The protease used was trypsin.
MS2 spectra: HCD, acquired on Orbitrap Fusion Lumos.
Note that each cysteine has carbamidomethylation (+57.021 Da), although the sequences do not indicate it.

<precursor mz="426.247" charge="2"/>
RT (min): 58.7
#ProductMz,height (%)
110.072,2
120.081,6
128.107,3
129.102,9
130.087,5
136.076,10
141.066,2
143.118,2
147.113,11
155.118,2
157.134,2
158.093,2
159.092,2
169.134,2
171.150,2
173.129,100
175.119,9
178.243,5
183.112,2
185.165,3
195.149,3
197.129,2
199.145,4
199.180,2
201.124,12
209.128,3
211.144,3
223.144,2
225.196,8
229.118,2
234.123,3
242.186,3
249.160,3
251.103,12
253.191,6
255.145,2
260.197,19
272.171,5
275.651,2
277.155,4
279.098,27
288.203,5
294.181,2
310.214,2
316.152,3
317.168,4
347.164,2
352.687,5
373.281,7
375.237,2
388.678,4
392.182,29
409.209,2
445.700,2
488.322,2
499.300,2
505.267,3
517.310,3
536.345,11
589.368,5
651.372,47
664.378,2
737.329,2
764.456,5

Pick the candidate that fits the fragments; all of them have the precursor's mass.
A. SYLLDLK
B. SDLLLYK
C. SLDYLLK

C
Series b and y, matched ions: 4 for A, 4 for B and 8 for C.

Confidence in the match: almost certain
Marked peaks: y1-H2O 129.102 | y1-NH3 130.087 | Imm-Y 136.076 | y1 147.113 | a2 173.129 | b2-H2O 183.112 | b2 201.124 | internal LD 229.118 | y2-H2O 242.186 | internal YL-CO 249.160 | internal DY-CO 251.103 | y2 260.197 | internal YL 277.155 | internal DY 279.098 | b3 316.152 | y3 373.281 | internal LDY 392.182 | internal LDYL 505.267 | y4 536.345 | y5 651.372 | y6 764.456